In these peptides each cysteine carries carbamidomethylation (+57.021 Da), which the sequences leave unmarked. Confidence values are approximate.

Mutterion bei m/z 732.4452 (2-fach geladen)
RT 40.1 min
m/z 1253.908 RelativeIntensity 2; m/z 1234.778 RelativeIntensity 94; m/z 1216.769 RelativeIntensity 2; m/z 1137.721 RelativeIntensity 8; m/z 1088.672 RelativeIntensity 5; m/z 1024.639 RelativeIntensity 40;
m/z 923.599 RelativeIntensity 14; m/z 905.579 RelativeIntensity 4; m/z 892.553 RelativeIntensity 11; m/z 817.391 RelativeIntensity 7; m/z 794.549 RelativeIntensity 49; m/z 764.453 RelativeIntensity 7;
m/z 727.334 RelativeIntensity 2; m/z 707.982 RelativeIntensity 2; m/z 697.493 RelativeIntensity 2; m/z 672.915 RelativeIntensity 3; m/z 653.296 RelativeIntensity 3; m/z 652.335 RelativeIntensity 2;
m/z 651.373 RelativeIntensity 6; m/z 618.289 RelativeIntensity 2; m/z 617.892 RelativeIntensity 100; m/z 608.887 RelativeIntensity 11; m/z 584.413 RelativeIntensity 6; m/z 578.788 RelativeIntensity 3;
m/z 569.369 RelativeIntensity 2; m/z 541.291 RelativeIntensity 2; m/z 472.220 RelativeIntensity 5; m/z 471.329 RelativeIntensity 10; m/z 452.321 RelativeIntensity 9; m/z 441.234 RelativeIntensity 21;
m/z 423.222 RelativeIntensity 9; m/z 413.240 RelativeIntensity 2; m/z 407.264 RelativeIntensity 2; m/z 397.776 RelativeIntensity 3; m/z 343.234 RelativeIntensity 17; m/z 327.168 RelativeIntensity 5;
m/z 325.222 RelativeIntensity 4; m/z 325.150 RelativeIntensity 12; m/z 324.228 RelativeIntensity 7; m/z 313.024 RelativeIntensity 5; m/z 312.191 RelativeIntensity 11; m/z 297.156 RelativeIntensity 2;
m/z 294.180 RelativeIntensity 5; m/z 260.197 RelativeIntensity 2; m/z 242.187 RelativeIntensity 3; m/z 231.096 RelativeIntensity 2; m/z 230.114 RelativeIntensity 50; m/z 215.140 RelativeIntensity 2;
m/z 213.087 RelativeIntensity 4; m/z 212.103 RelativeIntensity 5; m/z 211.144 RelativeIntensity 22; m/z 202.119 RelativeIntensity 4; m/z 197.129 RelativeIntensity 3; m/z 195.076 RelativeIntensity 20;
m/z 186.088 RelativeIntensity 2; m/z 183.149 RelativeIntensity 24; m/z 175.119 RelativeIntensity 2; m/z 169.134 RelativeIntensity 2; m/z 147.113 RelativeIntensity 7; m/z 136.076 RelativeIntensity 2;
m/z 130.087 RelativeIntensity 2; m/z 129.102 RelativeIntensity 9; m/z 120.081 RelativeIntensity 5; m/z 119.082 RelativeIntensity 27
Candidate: TQPLTEPIIKPVK
Conf.: confident, 99%
Next best: none
Modified residues: none
Formula: C68H118N16O19
Precursor mass error: -0.0 ppm
Share of listed intensity explained: 82%
From protein: 116 kDa U5 small nuclear ribonucleoprotein component (EFTUD2, Q15029)
Residues: 86-98
Species: Homo sapiens
Residues the ladder does not order: T1-Q2, P11-V12
Explained peaks: 129.102 [y(1)-H2O]; 130.087 [y(1)-NH3]; 147.113 [y(1)]; 169.134 [int(PV-CO)]; 183.149 [int(PL-CO)]; 197.129 [int(PV)]; 202.119 [a(2)]; 211.144 [int(PL)]; 212.103 [b(2)-H2O]; 213.087 [b(2)-NH3]; 215.140 [int(LT)]; 230.114 [b(2)]; 231.096 [int(TE)]; 242.187 [int(IK)]; 294.180 [int(PLT-H2O)]; 312.191 [int(PLT)]; 324.228 [int(PII)]; 325.222 [y(3)-H2O]; 327.168 [b(3)]; 343.234 [y(3)]; 397.776 [y(7)++]; 423.222 [b(4)-NH3]; 441.234 [int(PLTE)]; 452.321 [int(PIIK)]; 471.329 [y(4)]; 569.369 [y(10)++]; 584.413 [y(5)]; 608.887 [y(11)-H2O++]; 617.892 [y(11)++]; 651.373 [int(PLTEPI)]; 652.335 [b(6)-H2O]; 672.915 [y(12)-H2O++]; 697.493 [y(6)]; 794.549 [y(7)]; 905.579 [y(8)-H2O]; 923.599 [y(8)]; 1024.639 [y(9)]; 1137.721 [y(10)]; 1216.769 [y(11)-H2O]; 1234.778 [y(11)]

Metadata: In terms of species, the sample is from Homo sapiens. The technique used to fragment the peptides was HCD.